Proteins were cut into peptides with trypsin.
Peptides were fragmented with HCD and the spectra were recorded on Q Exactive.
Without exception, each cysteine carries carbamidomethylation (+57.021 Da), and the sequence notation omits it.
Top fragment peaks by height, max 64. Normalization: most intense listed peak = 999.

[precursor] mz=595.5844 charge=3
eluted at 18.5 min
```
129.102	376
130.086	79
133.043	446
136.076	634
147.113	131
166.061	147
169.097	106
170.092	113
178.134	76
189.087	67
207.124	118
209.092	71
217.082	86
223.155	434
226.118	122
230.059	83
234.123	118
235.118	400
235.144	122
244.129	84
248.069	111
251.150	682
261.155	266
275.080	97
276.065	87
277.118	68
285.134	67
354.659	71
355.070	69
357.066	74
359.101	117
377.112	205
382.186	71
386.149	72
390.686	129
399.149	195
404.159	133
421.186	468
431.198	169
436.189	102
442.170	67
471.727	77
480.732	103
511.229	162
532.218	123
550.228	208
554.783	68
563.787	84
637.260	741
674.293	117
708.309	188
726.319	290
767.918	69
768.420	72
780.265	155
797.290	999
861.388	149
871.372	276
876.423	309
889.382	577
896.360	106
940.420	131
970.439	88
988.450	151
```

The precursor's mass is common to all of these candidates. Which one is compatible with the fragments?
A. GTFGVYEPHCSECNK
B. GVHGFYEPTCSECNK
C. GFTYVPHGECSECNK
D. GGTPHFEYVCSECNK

D.

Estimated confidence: 99%
Peak assignments: 147.11 = y1; 261.16 = y2; 421.19 = y3; 550.23 = y4; 637.26 = y5; 797.29 = y6; 399.15 = y6²⁺; 896.36 = y7; 726.32 = b7; 889.38 = b8; 988.45 = b9; 129.10 = y1-H2O; 130.09 = y1-NH3; 244.13 = y2-NH3; 404.16 = y3-NH3; 532.22 = y4-H2O; 780.27 = y6-NH3; 708.31 = b7-H2O; 354.66 = b7-H2O²⁺; 871.37 = b8-H2O; 436.19 = b8-H2O²⁺; 970.44 = b9-H2O; 861.39 = a8; 189.09 = internal SE-CO; 207.12 = internal PH-CO; 217.08 = internal SE; 230.06 = internal CS-H2O; 235.12 = internal PH; 248.07 = internal CS; 275.08 = internal CN; 277.12 = internal FE; 285.13 = internal HF; 359.10 = internal CSE-H2O; 377.11 = internal CSE; 382.19 = internal PHF; 511.23 = internal PHFE; 674.29 = internal PHFEY; 133.04 = Imm-C(cam); 136.08 = Imm-Y